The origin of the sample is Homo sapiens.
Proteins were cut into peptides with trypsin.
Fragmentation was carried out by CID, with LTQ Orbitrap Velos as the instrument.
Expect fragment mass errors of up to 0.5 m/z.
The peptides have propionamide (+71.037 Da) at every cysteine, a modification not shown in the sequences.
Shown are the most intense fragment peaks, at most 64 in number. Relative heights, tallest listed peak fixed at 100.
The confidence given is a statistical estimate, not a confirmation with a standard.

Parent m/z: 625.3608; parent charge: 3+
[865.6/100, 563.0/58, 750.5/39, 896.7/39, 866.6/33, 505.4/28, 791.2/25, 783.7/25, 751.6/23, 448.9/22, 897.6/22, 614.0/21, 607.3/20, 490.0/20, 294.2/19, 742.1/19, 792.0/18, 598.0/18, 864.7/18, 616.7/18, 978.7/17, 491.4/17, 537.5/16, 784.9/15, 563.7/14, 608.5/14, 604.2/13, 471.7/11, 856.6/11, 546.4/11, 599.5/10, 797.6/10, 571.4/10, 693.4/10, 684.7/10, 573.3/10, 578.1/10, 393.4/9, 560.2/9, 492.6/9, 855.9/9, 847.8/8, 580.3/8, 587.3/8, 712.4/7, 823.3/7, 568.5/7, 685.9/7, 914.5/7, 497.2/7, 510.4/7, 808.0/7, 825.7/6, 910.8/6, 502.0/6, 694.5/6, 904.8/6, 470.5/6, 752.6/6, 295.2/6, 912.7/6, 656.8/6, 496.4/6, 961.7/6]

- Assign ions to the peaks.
  865.6 is y8 | 563.0 is b10^2+ | 750.5 is y7 | 896.7 is b8 | 866.6 is y8 M+1 | 505.4 is b9^2+ | 791.2 is b15^2+ | 783.7 is b7 | 751.6 is y7 M+1 | 448.9 is b8^2+ | 897.6 is b8 M+1 | 490.0 is y9^2+ | 294.2 is y2 | 864.7 is b16^2+ | 978.7 is y9 | 784.9 is b7 M+1 | 546.4 is y10^2+ | 599.5 is b5 | 693.4 is y6 | 393.4 is y3 | 712.4 is b6 | 470.5 is b4

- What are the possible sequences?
  IVKEELALLDGSNVVFK (prob. 99%)

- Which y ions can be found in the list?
  y2, y3, y6, y7, y8, y9 and y10.